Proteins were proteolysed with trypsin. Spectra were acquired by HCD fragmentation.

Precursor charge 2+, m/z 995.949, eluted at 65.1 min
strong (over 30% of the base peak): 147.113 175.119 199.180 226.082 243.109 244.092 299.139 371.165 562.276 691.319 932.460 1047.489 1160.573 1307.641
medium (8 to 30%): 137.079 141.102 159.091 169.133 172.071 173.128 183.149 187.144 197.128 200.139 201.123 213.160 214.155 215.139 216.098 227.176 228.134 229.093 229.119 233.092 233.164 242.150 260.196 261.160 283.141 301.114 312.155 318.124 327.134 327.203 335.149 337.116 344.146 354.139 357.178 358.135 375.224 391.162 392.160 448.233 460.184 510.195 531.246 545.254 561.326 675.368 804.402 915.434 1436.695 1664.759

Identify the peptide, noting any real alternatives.
YYGGNEFIDQIENLC(cam)R
Certainty: confident

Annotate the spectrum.
175.119 -> y1+; 335.149 -> y2+; 448.233 -> y3+; 562.276 -> y4+; 691.319 -> y5+; 804.402 -> y6+; 932.460 -> y7+; 1047.489 -> y8+; 1160.573 -> y9+; 1307.641 -> y10+; 1436.695 -> y11+; 1664.759 -> y14+; 327.134 -> b2+; 318.124 -> y2-NH3+; 545.254 -> y4-NH3+; 915.434 -> y7-NH3+; 299.139 -> a2+; 172.071 -> internal-GN; 200.139 -> internal-NL-CO; 201.123 -> internal-ID-CO; 214.155 -> internal-QI-CO; 216.098 -> internal-NE-CO; 226.082 -> internal-NE-H2O; 228.134 -> internal-NL; 229.093 -> internal-GGN; 229.119 -> internal-ID; 233.164 -> internal-FI-CO; 242.150 -> internal-QI; 244.092 -> internal-NE; 261.160 -> internal-FI; 301.114 -> internal-GNE; 357.178 -> internal-IDQ; 358.135 -> internal-GGNE; 391.162 -> internal-NEF

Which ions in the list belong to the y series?
y1, y2, y3, y4, y5, y6, y7, y8, y9, y10, y11 and y14.

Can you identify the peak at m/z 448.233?
m/z 448.233 is due to y3+, that is, the last 3 residues (LCR), charge 1+.

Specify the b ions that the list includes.
b2.